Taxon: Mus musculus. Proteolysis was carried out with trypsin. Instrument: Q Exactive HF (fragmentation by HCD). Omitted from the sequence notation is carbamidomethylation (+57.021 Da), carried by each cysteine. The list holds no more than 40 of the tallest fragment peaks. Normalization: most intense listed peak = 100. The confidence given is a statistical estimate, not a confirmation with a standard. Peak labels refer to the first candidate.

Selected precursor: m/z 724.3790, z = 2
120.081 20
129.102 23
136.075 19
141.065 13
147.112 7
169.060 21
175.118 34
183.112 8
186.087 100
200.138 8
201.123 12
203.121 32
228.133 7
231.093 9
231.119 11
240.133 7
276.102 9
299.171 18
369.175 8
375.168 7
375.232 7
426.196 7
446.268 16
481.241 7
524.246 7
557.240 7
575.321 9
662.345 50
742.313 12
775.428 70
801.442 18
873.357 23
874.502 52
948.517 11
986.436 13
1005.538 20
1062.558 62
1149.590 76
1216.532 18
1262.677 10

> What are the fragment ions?
y1 = 175.118 | y3 = 375.232 | y4 = 446.268 | y6 = 662.345 | y7 = 775.428 | y8 = 874.502 | y9 = 1005.538 | y10 = 1062.558 | y11 = 1149.590 | y12 = 1262.677 | b2 = 186.087 | b3 = 299.171 | b2-17 = 169.060 | b4-17 = 369.175 | b5-17 = 426.196 | b6-17 = 557.240 | int. LS-18 = 183.112 | int. NL-28 = 200.138 | int. LS = 201.123 | int. NL = 228.133 | int. SGM = 276.102 | int. SGMV = 375.168

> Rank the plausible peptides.
ANLSGMVISEATVR [firm]

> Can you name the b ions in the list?
b2 and b3.